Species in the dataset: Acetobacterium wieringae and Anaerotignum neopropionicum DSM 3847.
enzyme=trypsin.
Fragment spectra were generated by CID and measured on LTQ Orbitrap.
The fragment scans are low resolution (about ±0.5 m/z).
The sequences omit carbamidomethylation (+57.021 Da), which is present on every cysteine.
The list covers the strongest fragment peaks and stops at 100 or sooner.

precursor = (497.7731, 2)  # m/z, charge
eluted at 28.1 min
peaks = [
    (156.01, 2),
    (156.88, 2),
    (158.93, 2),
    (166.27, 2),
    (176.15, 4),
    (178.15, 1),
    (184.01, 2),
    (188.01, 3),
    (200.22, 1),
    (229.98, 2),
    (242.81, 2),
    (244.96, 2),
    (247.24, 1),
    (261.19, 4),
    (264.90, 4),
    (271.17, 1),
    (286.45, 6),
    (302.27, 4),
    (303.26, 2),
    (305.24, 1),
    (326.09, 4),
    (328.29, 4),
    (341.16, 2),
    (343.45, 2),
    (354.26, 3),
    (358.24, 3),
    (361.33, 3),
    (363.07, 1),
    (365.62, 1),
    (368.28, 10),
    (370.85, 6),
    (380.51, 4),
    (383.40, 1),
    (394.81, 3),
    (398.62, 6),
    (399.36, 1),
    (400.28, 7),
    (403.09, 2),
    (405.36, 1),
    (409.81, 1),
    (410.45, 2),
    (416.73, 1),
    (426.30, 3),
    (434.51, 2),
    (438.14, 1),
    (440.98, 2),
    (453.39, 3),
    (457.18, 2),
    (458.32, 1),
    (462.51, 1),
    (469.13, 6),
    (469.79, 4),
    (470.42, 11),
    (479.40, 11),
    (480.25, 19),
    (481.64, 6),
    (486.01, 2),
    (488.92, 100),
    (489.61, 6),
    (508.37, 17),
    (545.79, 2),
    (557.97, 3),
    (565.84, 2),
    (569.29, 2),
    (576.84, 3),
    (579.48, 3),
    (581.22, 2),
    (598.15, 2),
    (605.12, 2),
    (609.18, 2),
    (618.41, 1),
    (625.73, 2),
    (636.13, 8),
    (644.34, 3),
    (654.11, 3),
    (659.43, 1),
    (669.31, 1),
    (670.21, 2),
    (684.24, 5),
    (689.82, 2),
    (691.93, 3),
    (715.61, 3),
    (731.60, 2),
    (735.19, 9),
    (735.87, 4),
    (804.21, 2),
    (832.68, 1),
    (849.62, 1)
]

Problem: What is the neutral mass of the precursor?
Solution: A neutral mass of 993.532 Da follows from (m/z − 1.00728) × 2.

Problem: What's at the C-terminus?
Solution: K, lysine.

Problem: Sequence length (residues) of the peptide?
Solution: 9 residues long.

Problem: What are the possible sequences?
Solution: QMVGAFTIK
ID confidence: secure, 99%

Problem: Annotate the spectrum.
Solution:
- 508.37: y4
- 636.13: y6
- 368.28: y7²⁺
- 469.13: b5-H2O
- 735.19: b7 or y7
- 488.92: parent-H2O²⁺

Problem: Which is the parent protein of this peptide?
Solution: Methyl-accepting chemotaxis protein IV (tap_19, A0A1F2PG51, Acetobacterium wieringae), residues 977 to 985 (other genes whose proteins hold it: 2).

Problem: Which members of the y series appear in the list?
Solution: y4, y6 and y7.

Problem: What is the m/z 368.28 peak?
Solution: At m/z 368.28: y7²⁺, corresponding to the last 7 residues (VGAFTIK), charge 2+.